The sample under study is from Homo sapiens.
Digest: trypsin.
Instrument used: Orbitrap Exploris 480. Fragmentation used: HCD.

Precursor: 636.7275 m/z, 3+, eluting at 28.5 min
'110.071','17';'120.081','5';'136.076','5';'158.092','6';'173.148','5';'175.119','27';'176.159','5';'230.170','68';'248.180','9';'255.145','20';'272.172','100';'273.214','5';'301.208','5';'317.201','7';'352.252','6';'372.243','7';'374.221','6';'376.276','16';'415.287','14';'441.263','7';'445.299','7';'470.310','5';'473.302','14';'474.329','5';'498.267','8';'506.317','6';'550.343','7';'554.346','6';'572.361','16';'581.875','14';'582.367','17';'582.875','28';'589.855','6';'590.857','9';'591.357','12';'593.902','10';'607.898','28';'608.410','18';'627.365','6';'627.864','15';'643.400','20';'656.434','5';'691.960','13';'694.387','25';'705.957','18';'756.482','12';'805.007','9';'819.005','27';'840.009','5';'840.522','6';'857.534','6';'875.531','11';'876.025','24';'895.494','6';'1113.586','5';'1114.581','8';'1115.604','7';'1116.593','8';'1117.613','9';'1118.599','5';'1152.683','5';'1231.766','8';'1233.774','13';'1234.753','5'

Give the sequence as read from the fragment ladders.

For precursor m/z 636.7275 and charge 3+: neutral mass 1907.161 Da.

y series, C-terminal residue first, counted from water plus a proton (19.018):
y1 175.119: +156.101 = R
y2 272.172: +97.053 = P
y4 498.267: +226.095 = a gap, perhaps E + P
y6 694.387: +196.120 = a gap, perhaps P + V
y8 1152.683: +458.296 = a gap, perhaps K(+229.16) + T
Last y ion to whole peptide (MH+): 755.48 = an unread stretch

b ladder (N-terminus first), start = proton (1.007):
b1 317.201: +316.194 = S with the terminal +229.16
b2 374.221: +57.020 = G
b4 572.361: +198.140 = perhaps V + V
b5 643.400: +71.039 = A
b6 756.482: +113.082 = L/I
b7 857.534: +101.052 = T

Joining the ladders at b 857.534 and y 694.387: 357.25 = K(+229.16)

That gives (tmt)-SG<gap 198.140>ALTK(tmt)<gap 196.120><gap 226.095>PR; these steps do not settle the rest. Any L could be I.

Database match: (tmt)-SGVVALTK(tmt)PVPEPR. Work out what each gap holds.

198.140 Da is VV, whose residues add up to 198.137.
196.120 Da is PV, whose residues add up to 196.121.
226.095 Da is PE, whose residues add up to 226.095.
Whole peptide: calculated 1907.161 Da, measured 1907.161.

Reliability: 0.99
Labelled peaks:
| m/z | ion |
|---|---|
| 175.119 | y1 |
| 272.172 | y2 |
| 498.267 | y4 |
| 694.387 | y6 |
| 1152.683 | y8 |
| 317.201 | b1 |
| 374.221 | b2 |
| 572.361 | b4 |
| 643.400 | b5 |
| 756.482 | b6 |
| 857.534 | b7 |
| 607.898 | b8++ |
| 705.957 | b10++ |
| 819.005 | b12++ |
| 158.092 | y1-NH3 |
| 255.145 | y2-NH3 |
| 554.346 | b4-H2O |
| 445.299 | a3 |
| 230.170 | cleaved tag |